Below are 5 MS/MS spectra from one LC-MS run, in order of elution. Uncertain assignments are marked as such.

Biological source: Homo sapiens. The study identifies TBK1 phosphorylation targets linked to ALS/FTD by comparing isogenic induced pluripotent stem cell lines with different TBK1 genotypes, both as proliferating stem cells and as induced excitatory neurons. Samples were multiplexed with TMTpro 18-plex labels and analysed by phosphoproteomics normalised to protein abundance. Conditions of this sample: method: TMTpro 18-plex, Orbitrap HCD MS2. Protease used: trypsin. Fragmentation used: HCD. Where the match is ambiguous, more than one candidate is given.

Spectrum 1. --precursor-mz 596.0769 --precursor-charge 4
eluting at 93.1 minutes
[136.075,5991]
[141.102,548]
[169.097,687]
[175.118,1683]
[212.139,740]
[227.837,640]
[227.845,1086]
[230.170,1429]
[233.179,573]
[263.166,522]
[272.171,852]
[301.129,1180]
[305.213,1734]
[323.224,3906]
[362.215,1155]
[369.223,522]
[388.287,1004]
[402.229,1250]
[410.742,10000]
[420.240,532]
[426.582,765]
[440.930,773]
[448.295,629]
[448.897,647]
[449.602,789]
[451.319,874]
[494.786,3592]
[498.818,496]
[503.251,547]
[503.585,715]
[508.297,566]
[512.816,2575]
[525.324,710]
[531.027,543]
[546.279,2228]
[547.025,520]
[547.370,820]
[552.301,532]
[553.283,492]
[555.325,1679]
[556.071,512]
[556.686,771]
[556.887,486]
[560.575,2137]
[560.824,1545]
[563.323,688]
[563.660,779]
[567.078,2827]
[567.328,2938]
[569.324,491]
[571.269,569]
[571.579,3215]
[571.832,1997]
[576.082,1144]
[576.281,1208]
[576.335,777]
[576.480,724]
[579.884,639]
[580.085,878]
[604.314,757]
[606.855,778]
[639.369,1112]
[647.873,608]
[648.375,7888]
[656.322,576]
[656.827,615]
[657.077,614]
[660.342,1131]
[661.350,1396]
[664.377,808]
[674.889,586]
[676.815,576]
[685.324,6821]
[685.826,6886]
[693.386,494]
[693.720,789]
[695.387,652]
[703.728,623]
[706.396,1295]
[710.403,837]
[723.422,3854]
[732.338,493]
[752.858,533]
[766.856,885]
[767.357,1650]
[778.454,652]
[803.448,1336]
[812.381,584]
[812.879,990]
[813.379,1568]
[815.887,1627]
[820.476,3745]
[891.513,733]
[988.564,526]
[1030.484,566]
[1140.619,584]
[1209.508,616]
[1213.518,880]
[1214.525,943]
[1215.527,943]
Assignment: (+304.21)-K(+304.21)ASESTT(+79.97)PAPPTPRPR - probable, 90%; or (+304.21)-K(+304.21)ASES(+79.97)TTPAPPTPRPR - unlikely, 5%
Calculated mass: 2380.2761 Da
Error: +1.0 ppm
Bonds covered: 10 of 15
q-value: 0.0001
From protein: MICAL-like protein 1 (MICALL1, Q8N3F8)
Peaks accounted for (top candidate): 175.118 [y1], 263.166 [y4²⁺], 272.171 [y2], 305.213 [intact tag], 362.215 [y6²⁺], 402.229 [y7-NH3²⁺], 410.742 [y7²⁺], 448.295 [b3²⁺], 494.786 [y9²⁺], 508.297 [y4-NH3], 512.816 [b4²⁺], 525.324 [y4], 571.579 [p-H3PO4⁴⁺], 571.832 [p-H3PO4⁴⁺ M+1], 606.855 [b6²⁺], 648.375 [b7-H3PO4²⁺], 706.396 [y6-NH3], 723.422 [y6], 803.448 [y7-NH3], 820.476 [y7], 891.513 [y8], 988.564 [y9]

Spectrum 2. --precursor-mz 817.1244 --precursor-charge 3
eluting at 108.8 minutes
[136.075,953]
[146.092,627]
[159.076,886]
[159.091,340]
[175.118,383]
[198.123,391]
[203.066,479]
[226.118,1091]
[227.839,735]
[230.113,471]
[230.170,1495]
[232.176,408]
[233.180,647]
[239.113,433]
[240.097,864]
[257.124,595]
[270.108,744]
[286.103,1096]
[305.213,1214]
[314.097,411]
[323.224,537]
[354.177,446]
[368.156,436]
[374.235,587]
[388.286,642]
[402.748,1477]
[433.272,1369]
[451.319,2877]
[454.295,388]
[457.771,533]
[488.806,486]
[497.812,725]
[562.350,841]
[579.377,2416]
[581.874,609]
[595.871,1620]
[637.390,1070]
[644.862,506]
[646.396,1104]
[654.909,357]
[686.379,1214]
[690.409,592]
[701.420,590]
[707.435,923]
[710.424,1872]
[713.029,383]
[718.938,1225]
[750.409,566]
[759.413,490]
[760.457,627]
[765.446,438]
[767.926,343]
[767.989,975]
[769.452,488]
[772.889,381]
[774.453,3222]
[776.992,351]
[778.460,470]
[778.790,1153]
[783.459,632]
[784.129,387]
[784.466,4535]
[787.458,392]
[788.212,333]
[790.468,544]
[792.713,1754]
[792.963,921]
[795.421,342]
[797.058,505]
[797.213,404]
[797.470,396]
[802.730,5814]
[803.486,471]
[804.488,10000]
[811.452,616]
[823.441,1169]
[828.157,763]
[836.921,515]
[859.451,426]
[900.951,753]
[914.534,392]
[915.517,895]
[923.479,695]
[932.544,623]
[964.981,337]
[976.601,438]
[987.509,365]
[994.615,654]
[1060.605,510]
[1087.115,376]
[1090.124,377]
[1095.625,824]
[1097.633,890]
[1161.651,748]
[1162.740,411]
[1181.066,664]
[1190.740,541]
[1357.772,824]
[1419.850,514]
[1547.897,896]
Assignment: (+304.21)-S(+79.97)K(+304.21)TSPVTQQPQQK(+304.21) - probable, 85%; or (+304.21)-SK(+304.21)TS(+79.97)PVTQQPQQK(+304.21) - unlikely, 5%
Calculated mass: 2448.3559 Da
Error: -1.9 ppm
Bonds covered: 8 of 12
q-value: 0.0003
From protein: Exonuclease 3'-5' domain-containing protein 2 (EXD2, Q9NVH0)
Peaks accounted for (top candidate): 198.123 [internal QP-CO], 226.118 [internal QP], 230.113 [internal TQ], 257.124 [internal QQ], 305.213 [intact tag], 354.177 [internal QQP], 402.748 [y4²⁺], 451.319 [y1], 454.295 [b3-H3PO4²⁺], 497.812 [b4-H3PO4²⁺], 562.350 [y2-NH3], 579.377 [y2], 595.871 [b6-H3PO4²⁺], 644.862 [b6²⁺], 646.396 [b7-H3PO4²⁺], 686.379 [b7-H2O²⁺], 690.409 [y3-NH3], 707.435 [y3], 710.424 [b8-H3PO4²⁺], 750.409 [b8-H2O²⁺], 759.413 [b8²⁺], 774.453 [b9-H3PO4²⁺], 784.466 [p-H3PO4³⁺], 787.458 [y4-NH3], 804.488 [y4], 811.452 [p-NH3³⁺], 823.441 [b9²⁺], 915.517 [y5-NH3], 932.544 [y5], 994.615 [b4-H3PO4], 1060.605 [y6], 1161.651 [y7], 1190.740 [b6-H3PO4], 1357.772 [y9], 1419.850 [b8-H3PO4], 1547.897 [b9-H3PO4]

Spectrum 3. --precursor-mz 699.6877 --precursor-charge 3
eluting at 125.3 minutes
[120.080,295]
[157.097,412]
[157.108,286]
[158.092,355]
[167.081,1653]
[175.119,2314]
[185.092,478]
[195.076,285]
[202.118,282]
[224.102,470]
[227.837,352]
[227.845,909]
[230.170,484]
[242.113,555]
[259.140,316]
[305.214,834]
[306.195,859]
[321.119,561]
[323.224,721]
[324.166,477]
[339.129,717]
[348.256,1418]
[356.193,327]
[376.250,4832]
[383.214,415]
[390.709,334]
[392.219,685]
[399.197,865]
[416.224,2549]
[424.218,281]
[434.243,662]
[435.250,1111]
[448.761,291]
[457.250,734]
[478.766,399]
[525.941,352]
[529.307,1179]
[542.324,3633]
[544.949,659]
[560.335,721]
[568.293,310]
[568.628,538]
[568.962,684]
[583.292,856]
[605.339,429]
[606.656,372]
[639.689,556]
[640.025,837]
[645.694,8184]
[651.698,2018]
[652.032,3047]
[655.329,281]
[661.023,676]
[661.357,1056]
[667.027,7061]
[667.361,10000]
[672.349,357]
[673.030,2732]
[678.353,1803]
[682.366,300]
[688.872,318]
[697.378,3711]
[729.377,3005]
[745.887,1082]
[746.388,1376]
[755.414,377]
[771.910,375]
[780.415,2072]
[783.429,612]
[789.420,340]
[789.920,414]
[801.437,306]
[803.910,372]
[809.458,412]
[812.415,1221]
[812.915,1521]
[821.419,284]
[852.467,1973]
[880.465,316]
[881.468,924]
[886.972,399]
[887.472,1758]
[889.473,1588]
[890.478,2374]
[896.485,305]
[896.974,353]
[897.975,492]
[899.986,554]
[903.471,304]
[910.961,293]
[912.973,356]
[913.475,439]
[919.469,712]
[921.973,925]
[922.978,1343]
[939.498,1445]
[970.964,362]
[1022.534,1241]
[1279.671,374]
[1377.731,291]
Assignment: (+304.21)-APS(+79.97)PSGLM(+15.99)SPSRLPGSR - probable, 90%; or (+304.21)-APSPS(+79.97)GLM(+15.99)SPSRLPGSR - unlikely, 10%
Calculated mass: 2096.0410 Da
Error: +0.1 ppm
Bonds covered: 7 of 16
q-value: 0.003
From protein: Calmodulin-regulated spectrin-associated protein 3 (CAMSAP3, Q9P1Y5)
Peaks accounted for (top candidate): 157.108 [y1-H2O], 158.092 [y1-NH3], 175.119 [y1], 224.102 [internal PSG-H2O], 242.113 [internal PSG], 305.214 [intact tag], 348.256 [a1], 376.250 [b1], 399.197 [y4-NH3], 416.224 [y4], 435.250 [y8²⁺], 478.766 [y9²⁺], 529.307 [y5], 542.324 [b3-H3PO4], 667.027 [p-H3PO4³⁺], 667.361 [p-H3PO4³⁺ M+1], 678.353 [p-CH4SO³⁺], 697.378 [y14-CH4SO²⁺], 729.377 [y14²⁺], 755.414 [y7-NH3], 783.429 [b6-H3PO4], 812.415 [y16-H3PO4²⁺], 812.915 [y16-H3PO4²⁺ M+1], 852.467 [y8-NH3], 912.973 [b16-H3PO4²⁺], 913.475 [b16-H3PO4²⁺ M+1], 939.498 [y9-NH3]

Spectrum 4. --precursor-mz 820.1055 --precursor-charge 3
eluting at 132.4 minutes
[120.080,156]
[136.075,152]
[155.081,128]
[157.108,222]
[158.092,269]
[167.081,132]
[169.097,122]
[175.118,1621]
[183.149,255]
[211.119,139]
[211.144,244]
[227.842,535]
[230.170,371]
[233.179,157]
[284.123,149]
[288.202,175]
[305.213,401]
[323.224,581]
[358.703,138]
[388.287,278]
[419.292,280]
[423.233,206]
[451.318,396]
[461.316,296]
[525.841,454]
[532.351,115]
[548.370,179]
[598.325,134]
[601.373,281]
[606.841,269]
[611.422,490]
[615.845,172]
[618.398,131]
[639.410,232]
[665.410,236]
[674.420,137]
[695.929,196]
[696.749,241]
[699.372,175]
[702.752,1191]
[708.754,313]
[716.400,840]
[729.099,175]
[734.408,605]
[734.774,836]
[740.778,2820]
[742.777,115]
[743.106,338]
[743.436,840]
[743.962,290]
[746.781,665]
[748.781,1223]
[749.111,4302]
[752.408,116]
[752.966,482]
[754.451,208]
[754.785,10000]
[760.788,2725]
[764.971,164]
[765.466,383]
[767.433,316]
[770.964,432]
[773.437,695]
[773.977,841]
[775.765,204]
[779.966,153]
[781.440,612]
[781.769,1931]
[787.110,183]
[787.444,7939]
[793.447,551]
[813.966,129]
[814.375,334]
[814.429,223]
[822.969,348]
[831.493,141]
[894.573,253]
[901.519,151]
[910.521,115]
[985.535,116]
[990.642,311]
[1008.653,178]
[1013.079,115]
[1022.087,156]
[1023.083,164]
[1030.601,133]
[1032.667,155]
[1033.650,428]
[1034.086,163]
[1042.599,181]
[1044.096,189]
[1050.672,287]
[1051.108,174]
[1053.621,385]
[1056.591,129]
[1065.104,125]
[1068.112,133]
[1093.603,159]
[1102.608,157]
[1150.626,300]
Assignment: (+304.21)-RAS(+79.97)DSLS(+79.97)ARPSVRPLLLR - possible, 60%; or (+304.21)-RAS(+79.97)DS(+79.97)LSARPSVRPLLLR - unlikely, 35%
From protein: Phospholipid-transporting ATPase IG (ATP11C, Q8NB49)
Peaks accounted for (top candidate): 157.108 [y1-H2O], 158.092 [y1-NH3], 175.118 [y1], 288.202 [y2], 305.213 [intact tag], 358.703 [b4-H3PO4²⁺], 461.316 [b1], 525.841 [y9²⁺], 532.351 [b2], 601.373 [b3-H3PO4], 611.422 [y5], 639.410 [y11²⁺], 716.400 [b4-H3PO4], 773.977 [y14-H3PO4²⁺], 787.444 [p-H3PO4³⁺], 813.966 [y14-H2O²⁺], 814.375 [b4], 814.429 [p-NH3³⁺], 822.969 [y14²⁺], 831.493 [y15-H3PO4²⁺], 1032.667 [y9-H2O], 1033.650 [y9-NH3], 1050.672 [y9], 1093.603 [b17-H3PO4²⁺]

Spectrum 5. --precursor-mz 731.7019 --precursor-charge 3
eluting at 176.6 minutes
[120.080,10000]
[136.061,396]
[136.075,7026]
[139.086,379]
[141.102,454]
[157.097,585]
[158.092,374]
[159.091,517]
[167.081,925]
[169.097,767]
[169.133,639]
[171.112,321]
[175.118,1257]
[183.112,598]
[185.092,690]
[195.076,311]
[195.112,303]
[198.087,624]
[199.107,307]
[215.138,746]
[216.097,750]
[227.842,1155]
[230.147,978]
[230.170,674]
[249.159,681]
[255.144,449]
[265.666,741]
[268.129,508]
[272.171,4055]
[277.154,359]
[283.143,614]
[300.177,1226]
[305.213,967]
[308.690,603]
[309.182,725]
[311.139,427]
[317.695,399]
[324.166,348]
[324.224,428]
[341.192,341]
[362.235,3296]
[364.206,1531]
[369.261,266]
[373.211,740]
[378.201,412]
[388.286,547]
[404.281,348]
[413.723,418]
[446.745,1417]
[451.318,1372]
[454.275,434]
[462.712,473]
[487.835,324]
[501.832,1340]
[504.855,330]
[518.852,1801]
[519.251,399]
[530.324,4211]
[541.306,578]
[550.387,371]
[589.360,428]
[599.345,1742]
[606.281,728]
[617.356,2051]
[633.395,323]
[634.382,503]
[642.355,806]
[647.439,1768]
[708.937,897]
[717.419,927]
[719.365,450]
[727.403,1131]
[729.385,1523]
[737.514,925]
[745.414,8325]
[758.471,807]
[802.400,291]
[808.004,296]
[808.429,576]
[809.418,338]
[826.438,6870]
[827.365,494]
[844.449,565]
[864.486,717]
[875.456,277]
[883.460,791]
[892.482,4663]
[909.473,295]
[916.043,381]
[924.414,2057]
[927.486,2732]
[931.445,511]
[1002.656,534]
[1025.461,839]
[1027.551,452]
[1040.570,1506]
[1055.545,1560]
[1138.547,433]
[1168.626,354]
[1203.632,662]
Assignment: (+304.21)-GPASQFYITPSTSLS(+79.97)PR - confident, 98%
Calculated mass: 2192.0839 Da
Error: -0.0 ppm
Bonds covered: 11 of 16
From protein: YLP motif-containing protein 1 (YLPM1, P49750)
Peaks accounted for: 120.080 [imm. F], 136.075 [imm. Y], 141.102 [internal PA-CO], 157.097 [internal PS-CO], 158.092 [y1-NH3], 167.081 [internal PS-H2O], 169.097 [internal PA], 171.112 [internal TP-CO], 175.118 [y1], 185.092 [internal PS], 198.087 [internal SQ-H2O], 199.107 [internal TP], 215.138 [internal IT], 216.097 [internal SQ], 249.159 [internal YI-CO], 255.144 [y2-NH3], 272.171 [y2], 277.154 [internal YI], 305.213 [intact tag], 311.139 [y5-H2O²⁺], 341.192 [y3-H3PO4], 362.235 [b1], 378.201 [internal YIT], 413.723 [y8-H3PO4²⁺], 454.275 [y4-H3PO4], 462.712 [y8²⁺], 530.324 [b3], 541.306 [y5-H3PO4], 589.360 [a4], 599.345 [b4-H2O], 617.356 [b4], 642.355 [y6-H3PO4], 717.419 [a5], 727.403 [b5-H2O], 729.385 [y7-H3PO4], 745.414 [b5], 826.438 [y8-H3PO4], 827.365 [y7], 864.486 [a6], 875.456 [b6-NH3], 892.482 [b6], 924.414 [y8], 927.486 [y9-H3PO4], 1025.461 [y9], 1027.551 [a7], 1040.570 [y10-H3PO4], 1055.545 [b7], 1138.547 [y10], 1168.626 [b8], 1203.632 [y11-H3PO4]